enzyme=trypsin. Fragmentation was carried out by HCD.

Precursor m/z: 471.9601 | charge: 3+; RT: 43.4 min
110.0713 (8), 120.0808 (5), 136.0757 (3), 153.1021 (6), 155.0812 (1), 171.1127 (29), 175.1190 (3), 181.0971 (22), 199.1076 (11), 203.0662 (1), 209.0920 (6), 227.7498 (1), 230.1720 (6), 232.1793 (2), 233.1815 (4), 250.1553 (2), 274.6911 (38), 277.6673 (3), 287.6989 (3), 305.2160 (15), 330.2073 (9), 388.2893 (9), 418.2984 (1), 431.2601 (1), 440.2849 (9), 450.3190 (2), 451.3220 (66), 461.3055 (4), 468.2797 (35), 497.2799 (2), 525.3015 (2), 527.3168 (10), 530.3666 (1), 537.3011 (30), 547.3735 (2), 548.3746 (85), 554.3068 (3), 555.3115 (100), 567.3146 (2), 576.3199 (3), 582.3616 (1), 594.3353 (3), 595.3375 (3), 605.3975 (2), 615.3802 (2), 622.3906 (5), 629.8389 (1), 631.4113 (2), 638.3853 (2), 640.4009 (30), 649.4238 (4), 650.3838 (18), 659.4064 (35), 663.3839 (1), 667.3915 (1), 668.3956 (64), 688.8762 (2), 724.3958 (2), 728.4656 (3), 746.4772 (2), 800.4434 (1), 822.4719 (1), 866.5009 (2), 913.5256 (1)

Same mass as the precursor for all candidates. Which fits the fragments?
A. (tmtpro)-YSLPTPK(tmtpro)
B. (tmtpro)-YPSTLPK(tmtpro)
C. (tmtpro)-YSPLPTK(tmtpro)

(tmtpro)-YSLPTPK(tmtpro), candidate A.

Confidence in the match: 99%
Peak assignments: 555.3115 b2, 548.3746 y2, 451.3220 y1, 668.3956 b3, 274.6911 y2²⁺, 468.2797 b1, 640.4009 a3, 537.3011 b2-H2O, 171.1127 int PT-CO, 181.0971 int PT-H2O, 650.3838 b3-H2O, 305.2160 cleaved tag, 199.1076 int PT, 527.3168 a2, 440.2849 a1, 649.4238 y3, 728.4656 y4-H2O, 136.0757 Imm-Y, 746.4772 y4, 866.5009 b5, 631.4113 y3-H2O, 530.3666 y2-H2O